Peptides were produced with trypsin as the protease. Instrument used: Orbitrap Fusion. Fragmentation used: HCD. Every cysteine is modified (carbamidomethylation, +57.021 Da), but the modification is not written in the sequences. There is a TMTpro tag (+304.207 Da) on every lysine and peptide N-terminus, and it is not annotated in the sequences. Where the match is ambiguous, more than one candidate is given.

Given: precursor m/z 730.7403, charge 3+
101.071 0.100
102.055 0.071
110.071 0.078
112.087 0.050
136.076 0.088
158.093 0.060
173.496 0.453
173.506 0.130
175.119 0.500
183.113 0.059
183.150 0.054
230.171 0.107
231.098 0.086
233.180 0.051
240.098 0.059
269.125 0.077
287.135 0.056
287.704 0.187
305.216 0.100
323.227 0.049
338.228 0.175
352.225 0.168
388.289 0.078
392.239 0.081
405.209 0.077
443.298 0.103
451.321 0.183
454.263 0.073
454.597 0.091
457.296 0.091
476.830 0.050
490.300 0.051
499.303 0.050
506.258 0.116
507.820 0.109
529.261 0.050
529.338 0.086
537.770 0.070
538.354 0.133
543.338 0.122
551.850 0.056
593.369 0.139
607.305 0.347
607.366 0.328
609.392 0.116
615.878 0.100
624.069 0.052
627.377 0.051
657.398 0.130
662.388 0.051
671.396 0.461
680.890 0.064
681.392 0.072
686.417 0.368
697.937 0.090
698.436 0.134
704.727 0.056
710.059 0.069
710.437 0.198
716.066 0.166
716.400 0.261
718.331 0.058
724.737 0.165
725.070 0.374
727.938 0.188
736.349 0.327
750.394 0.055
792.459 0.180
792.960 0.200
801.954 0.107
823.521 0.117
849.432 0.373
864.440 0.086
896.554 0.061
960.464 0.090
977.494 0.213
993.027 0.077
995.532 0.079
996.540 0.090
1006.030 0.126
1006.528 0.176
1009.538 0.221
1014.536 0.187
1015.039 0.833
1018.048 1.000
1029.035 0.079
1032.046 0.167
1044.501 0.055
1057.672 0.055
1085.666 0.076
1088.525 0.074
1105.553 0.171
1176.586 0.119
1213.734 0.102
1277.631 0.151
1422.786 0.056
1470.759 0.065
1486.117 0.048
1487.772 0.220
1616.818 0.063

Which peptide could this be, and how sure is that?
IREPLTAQQLETTTER - very strong, 99%

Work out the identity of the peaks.
y1 175.119 | b9++ 671.396 | parent-NH3+++ 725.070 | y7 849.432 | b3-NH3 686.417 | y5 607.305 | b8++ 607.366 | y6 736.349 | y13 1487.772 | y8 977.494 | b11++ 13C 792.960 | b10++ 727.938 | b2++ 287.704 | b11++ 792.459 | y9 1105.553 | b3++ 352.225 | parent-H2O+++ 724.737 | y11 1277.631 | b7++ 543.338 | y10 1176.586 | y4 506.258 | b6++ 507.820 | b8 1213.734 | imm(Q) 101.071 | cleaved tag 305.216 | b5++ 457.296 | y8-NH3 960.464 | int. ET 231.098 | b4-NH3++ 392.239 | y3 405.209 | b7 1085.666 | y9-NH3 1088.525 | imm(E) 102.055 | y13-NH3 1470.759 | y14 1616.818 | b5-NH3 896.554 | y1-NH3 158.093 | y6-H2O 718.331 | y2-NH3 287.135 | a7 1057.672 | b9-H2O++ 662.388 | b6-NH3++ 499.303 | imm(R-NH3) 112.087

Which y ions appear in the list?
y1, y3, y4, y5, y6, y7, y8, y9, y10, y11, y13 and y14.

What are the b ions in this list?
b2, b3, b5, b6, b7, b8, b9, b10 and b11.

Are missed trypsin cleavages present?
1, after R2.